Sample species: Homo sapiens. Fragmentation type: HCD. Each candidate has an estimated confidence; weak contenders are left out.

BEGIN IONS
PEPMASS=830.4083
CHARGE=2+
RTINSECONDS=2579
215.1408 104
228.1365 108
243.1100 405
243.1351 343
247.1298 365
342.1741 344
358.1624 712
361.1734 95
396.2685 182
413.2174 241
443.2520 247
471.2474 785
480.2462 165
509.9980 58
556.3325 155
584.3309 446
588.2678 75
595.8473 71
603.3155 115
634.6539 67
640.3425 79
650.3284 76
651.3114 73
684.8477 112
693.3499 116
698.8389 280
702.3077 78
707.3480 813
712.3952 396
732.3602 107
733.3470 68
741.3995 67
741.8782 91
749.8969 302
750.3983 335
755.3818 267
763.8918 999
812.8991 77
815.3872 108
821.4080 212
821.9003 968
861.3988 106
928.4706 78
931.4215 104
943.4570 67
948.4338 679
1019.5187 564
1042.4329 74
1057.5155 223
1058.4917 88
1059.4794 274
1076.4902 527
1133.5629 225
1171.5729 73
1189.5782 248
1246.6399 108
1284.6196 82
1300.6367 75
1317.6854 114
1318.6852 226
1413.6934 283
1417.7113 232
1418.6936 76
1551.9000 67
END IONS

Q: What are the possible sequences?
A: IEDLLQSEENKNLD, 0.98

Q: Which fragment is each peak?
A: 215.1408 a2, 228.1365 NL internal, 243.1351 b2, 247.1298 y2, 358.1624 b3, 361.1734 y3, 443.2520 a4, 471.2474 b4, 584.3309 b5, 603.3155 y5, 650.3284 b11(2+), 698.8389 b12-NH3(2+), 707.3480 b12(2+), 712.3952 b6, 732.3602 y6, 755.3818 b13-NH3(2+), 763.8918 b13(2+), 821.4080 p-H2O(2+), 821.9003 p-NH3(2+), 861.3988 y7, 928.4706 b8, 948.4338 y8, 1057.5155 b9, 1076.4902 y9, 1171.5729 y10-H2O, 1189.5782 y10, 1413.6934 b12

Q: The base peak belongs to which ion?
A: At m/z 763.8918: b13(2+), corresponding to the first 13 residues (IEDLLQSEENKNL), charge 2+.